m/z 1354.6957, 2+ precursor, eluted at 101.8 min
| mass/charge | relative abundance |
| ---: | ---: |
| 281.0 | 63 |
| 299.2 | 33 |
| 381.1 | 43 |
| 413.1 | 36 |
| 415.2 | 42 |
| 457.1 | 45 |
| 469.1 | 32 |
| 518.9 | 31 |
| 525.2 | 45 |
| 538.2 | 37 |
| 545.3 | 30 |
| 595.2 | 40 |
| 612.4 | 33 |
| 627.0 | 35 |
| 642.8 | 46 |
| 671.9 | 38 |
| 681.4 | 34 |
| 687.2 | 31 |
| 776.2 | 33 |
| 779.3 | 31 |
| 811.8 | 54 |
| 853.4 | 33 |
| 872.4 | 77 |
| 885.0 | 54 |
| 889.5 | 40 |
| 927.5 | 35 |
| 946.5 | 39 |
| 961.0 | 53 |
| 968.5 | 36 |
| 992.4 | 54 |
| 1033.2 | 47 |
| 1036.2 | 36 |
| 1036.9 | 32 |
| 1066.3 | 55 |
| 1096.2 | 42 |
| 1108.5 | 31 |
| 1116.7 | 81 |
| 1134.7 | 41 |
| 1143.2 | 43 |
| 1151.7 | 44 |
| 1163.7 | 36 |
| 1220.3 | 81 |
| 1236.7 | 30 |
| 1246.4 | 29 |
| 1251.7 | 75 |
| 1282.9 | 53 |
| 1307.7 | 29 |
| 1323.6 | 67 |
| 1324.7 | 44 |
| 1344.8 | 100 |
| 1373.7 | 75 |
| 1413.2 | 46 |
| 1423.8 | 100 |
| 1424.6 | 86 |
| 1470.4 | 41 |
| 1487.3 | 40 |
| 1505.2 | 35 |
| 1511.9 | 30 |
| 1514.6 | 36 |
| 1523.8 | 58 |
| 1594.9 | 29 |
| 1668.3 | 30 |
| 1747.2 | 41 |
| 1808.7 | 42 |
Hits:
- YISNPNSIILAVTAANTDMATSEALK (weak, 60%)
Fragment annotation: 1251.7 [y_12], 1423.8 [y_14 +TA], 889.5 [b_8], 872.4 [b_8-17], 1511.9 [b_15-17], 1424.6 [y_14 isotope]

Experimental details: The sample derives from Xenopus laevis. The sample: material: egg extract; extract: biotinylated H3.3 N-terminal tail peptide pull-down, streptavidin beads. Cleaved with trypsin. Measured on Orbitrap Fusion (HCD). Expect fragment mass errors of up to 0.5 m/z.